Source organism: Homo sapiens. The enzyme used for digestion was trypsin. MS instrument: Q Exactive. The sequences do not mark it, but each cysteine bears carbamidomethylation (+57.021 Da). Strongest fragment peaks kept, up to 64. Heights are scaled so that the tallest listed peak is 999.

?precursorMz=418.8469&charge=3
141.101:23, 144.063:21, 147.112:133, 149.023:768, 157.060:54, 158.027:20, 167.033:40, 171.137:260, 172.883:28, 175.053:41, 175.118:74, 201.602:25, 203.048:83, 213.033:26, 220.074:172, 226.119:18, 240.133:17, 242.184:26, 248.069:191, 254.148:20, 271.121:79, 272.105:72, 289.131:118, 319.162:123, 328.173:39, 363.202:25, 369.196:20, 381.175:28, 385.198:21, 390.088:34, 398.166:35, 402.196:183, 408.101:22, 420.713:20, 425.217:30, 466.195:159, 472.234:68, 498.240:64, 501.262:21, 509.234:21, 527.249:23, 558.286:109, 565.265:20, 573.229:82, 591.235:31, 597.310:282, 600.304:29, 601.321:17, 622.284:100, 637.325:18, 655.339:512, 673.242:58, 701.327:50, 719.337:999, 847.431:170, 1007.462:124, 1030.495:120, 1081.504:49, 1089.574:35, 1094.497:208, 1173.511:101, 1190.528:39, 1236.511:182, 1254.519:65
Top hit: CSCKPGVM[+15.9949]GDK
Reliability: confident, 99%
Other contenders: -
Mods: oxidation on M8; Mass error: -1.1 ppm; Cleavages seen: 9 of 10; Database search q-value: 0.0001; From protein: Laminin subunit gamma-1 (LAMC1, P11047); Residues: 416-426; Protein's organism: Homo sapiens; Order taken from the database: G9-D10
Labelled peaks:
147.11 y1
220.07 a2
248.07 b2
254.15 internal PGV
319.16 y3
390.09 b3-H2O
402.20 y4-CH4SO
408.10 b3
466.20 y4
501.26 y5-CH4SO
558.29 y6-CH4SO
565.27 y5
573.23 internal PGVM[+15.9949]GD
622.28 y6
655.34 y7-CH4SO
673.24 b6-NH3
701.33 y7-H2O
719.34 y7
847.43 y8
1007.46 y9
1030.50 y10-CH4SO
1094.50 y10
1254.52 prec